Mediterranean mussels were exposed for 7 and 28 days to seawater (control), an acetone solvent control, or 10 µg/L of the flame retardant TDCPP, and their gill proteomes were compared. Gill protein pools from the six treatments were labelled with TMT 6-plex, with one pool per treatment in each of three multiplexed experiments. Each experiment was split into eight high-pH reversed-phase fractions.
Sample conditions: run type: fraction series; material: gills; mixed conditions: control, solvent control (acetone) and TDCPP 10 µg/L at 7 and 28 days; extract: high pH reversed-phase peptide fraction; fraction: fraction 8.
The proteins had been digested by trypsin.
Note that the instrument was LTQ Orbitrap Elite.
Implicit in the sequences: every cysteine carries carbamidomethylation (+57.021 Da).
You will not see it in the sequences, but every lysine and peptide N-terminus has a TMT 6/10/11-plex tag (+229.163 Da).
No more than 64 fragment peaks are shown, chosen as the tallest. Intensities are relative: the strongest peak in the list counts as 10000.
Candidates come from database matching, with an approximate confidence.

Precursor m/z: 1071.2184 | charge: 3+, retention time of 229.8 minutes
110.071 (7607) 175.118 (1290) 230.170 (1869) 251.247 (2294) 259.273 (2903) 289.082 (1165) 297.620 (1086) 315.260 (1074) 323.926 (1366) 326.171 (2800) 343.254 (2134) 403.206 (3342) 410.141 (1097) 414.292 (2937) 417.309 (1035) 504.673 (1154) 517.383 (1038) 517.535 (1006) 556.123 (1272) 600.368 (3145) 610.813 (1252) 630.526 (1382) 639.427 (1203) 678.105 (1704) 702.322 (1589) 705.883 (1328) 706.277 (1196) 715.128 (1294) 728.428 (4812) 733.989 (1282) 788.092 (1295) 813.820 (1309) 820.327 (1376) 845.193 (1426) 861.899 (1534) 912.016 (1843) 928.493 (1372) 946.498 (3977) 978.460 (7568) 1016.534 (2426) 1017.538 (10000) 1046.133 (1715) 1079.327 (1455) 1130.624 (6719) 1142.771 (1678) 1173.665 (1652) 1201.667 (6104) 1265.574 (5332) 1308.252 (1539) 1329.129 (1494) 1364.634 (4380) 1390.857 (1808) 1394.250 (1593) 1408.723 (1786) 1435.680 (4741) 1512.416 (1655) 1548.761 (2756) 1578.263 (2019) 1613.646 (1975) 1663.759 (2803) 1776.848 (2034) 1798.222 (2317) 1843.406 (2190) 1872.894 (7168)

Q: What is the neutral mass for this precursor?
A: It is 3210.633 Da, since (m/z − 1.00728) × 3 gives that value.

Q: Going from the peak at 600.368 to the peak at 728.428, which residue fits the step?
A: Taking the difference yields 128.060, in agreement with glutamine (Q), residue mass 128.059.

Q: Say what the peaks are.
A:
- imm H, 110.07
- y1, 175.12
- intact tag, 230.17
- a1, 315.26
- internal PLD, 326.17
- b1, 343.25
- y3, 403.21
- b2, 414.29
- b3, 600.37
- b4, 728.43
- b6-H2O, 928.49
- b6, 946.50
- y8, 978.46
- b7, 1017.54
- b8, 1130.62
- a9, 1173.67
- b9, 1201.67
- y11, 1265.57
- y12, 1364.63
- y13, 1435.68
- y14, 1548.76

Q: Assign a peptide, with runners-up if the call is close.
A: LAWQMSALAHPLDIAVATDAELFDNNR, 99%